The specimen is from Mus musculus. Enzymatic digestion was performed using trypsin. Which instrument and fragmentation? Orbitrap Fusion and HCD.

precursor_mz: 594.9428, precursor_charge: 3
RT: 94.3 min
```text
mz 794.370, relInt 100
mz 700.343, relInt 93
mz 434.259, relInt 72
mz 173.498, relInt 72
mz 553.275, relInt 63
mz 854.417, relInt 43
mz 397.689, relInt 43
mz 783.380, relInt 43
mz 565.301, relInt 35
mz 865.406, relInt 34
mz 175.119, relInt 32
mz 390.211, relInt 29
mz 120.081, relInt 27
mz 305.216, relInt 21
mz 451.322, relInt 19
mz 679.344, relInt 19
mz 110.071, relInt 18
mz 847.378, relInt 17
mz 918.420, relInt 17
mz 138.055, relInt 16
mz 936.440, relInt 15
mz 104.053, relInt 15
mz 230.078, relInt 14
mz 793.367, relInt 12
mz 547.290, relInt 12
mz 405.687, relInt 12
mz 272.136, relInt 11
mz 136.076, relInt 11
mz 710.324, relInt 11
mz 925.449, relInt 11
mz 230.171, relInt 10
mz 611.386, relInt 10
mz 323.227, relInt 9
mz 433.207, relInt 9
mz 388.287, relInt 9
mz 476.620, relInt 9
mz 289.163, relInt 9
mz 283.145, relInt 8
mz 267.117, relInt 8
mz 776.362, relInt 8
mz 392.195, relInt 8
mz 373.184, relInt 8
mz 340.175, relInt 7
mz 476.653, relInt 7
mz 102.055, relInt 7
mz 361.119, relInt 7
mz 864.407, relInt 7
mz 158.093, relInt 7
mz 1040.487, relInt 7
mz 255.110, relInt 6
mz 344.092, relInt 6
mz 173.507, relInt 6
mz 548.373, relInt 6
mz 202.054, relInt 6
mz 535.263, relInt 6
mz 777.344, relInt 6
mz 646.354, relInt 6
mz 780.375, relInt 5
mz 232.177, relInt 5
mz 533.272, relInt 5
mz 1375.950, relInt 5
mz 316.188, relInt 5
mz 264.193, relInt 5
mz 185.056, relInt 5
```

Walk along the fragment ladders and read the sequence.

For precursor m/z 594.9428 and charge 3+: neutral mass 1781.807 Da.

y series, read from the C-terminus, beginning at water plus a proton (19.018):
y1 175.119: +156.101 = R
y2 289.163: +114.044 = N
y3 390.211: +101.048 = T
y4 553.275: +163.064 = Y
y5 700.343: +147.068 = F
y6 847.378: +147.035 = M(+15.99)
y7 918.420: +71.042 = A
The whole peptide (MH+) lies 864.39 above the last y ion, matching a gap of unknown composition

Beginning at a proton (1.007), read the b ions from the N-terminus:
b1 434.259: +433.252 = E with the terminal +304.21
b2 565.301: +131.042 = M
b3 679.344: +114.043 = N
b4 794.370: +115.026 = D
b5 865.406: +71.036 = A
b6 936.440: +71.034 = A

Spectrum assigned to [+304.2071]-EMNDAAM[+15.9949]FYTNR (calc. 1781.804 Da).

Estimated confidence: near certain, 99%
Assigned peaks: 175.119 y1 | 289.163 y2 | 390.211 y3 | 553.275 y4 | 700.343 y5 | 847.378 y6 | 918.420 y7 | 434.259 b1 | 565.301 b2 | 679.344 b3 | 794.370 b4 | 865.406 b5 | 936.440 b6 | 158.093 y1-NH3 | 272.136 y2-NH3 | 373.184 y3-NH3 | 535.263 y4-H2O | 783.380 y6-CH4SO | 854.417 y7-CH4SO | 925.449 y8-CH4SO | 1040.487 y9-CH4SO | 547.290 b2-H2O | 776.362 b4-H2O | 777.344 b4-NH3 | 230.078 internal ND | 361.119 internal MND | 102.055 immonium E | 104.053 immonium M | 120.081 immonium F | 136.076 immonium Y | 305.216 whole tag